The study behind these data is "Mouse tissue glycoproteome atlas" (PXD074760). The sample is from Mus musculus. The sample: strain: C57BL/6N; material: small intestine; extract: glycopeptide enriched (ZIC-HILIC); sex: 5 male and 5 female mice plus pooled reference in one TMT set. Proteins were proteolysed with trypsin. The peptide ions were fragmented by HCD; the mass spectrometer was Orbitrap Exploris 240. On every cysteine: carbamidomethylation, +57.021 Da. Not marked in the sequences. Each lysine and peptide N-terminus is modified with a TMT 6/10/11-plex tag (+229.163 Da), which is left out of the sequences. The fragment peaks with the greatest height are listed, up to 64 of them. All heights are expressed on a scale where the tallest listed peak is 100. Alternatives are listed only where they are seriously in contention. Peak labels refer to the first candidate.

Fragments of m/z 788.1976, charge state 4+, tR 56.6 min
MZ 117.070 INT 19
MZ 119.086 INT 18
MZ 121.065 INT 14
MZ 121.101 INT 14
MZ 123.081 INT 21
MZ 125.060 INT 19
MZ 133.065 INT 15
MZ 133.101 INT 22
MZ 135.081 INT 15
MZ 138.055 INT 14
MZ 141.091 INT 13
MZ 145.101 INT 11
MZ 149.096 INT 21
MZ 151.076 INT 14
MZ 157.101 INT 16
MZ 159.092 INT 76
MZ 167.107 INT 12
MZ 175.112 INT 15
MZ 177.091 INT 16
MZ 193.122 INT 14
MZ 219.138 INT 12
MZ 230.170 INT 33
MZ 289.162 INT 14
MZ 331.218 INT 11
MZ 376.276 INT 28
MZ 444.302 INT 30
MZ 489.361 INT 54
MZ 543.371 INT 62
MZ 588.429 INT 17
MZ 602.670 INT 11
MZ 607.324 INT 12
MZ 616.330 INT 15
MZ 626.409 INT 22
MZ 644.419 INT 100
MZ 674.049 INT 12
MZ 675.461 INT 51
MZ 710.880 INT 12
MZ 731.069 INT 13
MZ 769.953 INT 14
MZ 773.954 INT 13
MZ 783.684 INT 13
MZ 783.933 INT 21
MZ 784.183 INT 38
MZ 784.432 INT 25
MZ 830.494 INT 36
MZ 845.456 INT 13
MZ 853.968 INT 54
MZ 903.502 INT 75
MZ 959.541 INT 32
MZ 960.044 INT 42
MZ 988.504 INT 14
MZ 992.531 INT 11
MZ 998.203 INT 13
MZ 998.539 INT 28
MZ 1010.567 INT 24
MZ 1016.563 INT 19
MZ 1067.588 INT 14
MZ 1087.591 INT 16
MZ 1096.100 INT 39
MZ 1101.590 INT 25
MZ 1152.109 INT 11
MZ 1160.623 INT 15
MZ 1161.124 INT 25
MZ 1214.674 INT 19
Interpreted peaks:
ion	m/z
W immonium	159.092
whole tag	230.170
y2	289.162
b1	331.218
b2	444.302
b3	543.371
y11+++	602.670
b4-H2O	626.409
b4	644.419
y13+++	674.049
y15+++	731.069
y9++	773.954
parent-H2O++++	783.684
parent-NH3++++	783.933
parent-NH3++++ M+1	784.183
parent-NH3++++ M+2	784.432
b5	830.494
y10-NH3++	845.456
y10++	853.968
y11++	903.502
b6	959.541
y12++	960.044
y13++	1010.567
b7	1016.563
y14++	1067.588
y15-NH3++	1087.591
y15++	1096.100
y16-NH3++	1152.109
y16++	1160.623
y16++ M+1	1161.124
Peptide matches:
#1 TLVTWEGNTLVCVQ[+0.9840]KGEKENR: fair, 80%
#2 TLVTWEGNTLVCVQKGEKEN[+0.9840]R: speculative, 10%
These differ only in where the modification sits.
Protein match: Retinol-binding protein 2 (Rbp2, Q08652)
Residues: 85-105
Neutral mass: 3148.761 Da